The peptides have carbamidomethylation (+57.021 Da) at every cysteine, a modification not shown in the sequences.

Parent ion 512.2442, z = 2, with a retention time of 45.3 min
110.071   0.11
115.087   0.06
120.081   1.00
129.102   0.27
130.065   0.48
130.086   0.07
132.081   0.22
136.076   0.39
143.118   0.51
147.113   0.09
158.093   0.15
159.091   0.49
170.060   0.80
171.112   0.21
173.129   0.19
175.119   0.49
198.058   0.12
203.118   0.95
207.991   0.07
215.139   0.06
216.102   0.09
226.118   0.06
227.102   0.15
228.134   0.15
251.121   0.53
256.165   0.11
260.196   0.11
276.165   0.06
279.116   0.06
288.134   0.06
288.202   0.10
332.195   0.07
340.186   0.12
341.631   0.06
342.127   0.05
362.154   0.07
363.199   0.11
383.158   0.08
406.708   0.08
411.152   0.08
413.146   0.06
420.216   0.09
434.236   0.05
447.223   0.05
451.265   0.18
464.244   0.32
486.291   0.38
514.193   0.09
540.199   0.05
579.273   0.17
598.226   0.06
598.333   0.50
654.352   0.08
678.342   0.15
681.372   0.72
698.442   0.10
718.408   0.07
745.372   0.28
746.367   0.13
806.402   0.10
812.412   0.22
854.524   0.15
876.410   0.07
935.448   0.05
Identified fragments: [(175.119, "y1 +R"), (288.202, "y2 +I"), (451.265, "y3 +Y"), (598.333, "y4 +F"), (745.372, "y5 +M[Oxidation]"), (876.410, "y6 +M"), (279.116, "b2 +FM"), (158.093, "y1-NH3"), (434.236, "y3-NH3"), (681.372, "y5-CH4SO"), (812.412, "y6-CH4SO"), (362.154, "b3-CH4SO"), (251.121, "a2"), (120.081, "F immonium"), (136.076, "Y immonium")]
Candidate: FMM[Oxidation]FYIR
Probability: 0.99
Modifications: oxidation on M3 | Formula: C49H70N10O10S2 | Explained intensity: 37% | Backbone bonds with an ion: 6 of 6 | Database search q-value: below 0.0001 | Observed mass: 1022.474 Da | Stretches of unproven order: none

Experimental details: The digesting enzyme was trypsin. MS instrument: Q Exactive | fragmentation: HCD.